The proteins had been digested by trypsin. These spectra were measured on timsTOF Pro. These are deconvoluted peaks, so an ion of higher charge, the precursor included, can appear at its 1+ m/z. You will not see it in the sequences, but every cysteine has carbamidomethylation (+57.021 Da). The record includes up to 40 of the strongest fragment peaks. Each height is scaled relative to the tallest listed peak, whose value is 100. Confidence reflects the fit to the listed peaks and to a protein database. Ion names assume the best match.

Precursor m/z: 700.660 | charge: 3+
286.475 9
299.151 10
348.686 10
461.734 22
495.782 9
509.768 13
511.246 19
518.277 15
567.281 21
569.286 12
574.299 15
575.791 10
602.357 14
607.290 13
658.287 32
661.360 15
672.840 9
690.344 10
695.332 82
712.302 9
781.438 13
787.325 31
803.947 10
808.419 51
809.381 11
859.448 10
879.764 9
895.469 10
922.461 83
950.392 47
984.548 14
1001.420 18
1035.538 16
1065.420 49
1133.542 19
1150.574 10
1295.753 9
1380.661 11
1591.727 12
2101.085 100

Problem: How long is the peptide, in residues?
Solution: 17 residues in total.

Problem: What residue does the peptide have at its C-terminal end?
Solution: K (lysine).

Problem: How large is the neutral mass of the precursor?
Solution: 2098.958 Da, found by subtracting 1.00728 from the m/z and multiplying the difference by 3.

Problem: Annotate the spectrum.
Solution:
| m/z | ion |
|---|---|
| 511.246 | y4 |
| 658.287 | y5 +M[Oxidation] |
| 787.325 | y6 +E |
| 950.392 | y7 +Y |
| 1065.420 | y8 +D |
| 695.332 | b6 |
| 808.419 | b7 +L |
| 922.461 | b8 +N |
| 461.734 | b8(2+) |
| 1035.538 | b9 +L |
| 518.277 | b9(2+) |
| 1150.574 | b10 +D |
| 575.791 | b10(2+) |
| 1001.420 | y8-CH4SO |
| 509.768 | b9-NH3(2+) |
| 1133.542 | b10-NH3 |
| 567.281 | b10-NH3(2+) |

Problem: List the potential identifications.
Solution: LTHDVELNLDYEM[Oxidation]YNSK (confidence 0.99)

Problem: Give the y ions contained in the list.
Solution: y4, y5, y6, y7 and y8.

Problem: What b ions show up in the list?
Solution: b6, b7, b8, b9 and b10.

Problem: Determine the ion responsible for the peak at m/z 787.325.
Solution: The identity of the m/z 787.325 peak is y6: the last 6 residues (EMYNSK), charge 1+.

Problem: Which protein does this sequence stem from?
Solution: Transferrin receptor protein 1 (Tfrc, Q62351), residues 604 to 620.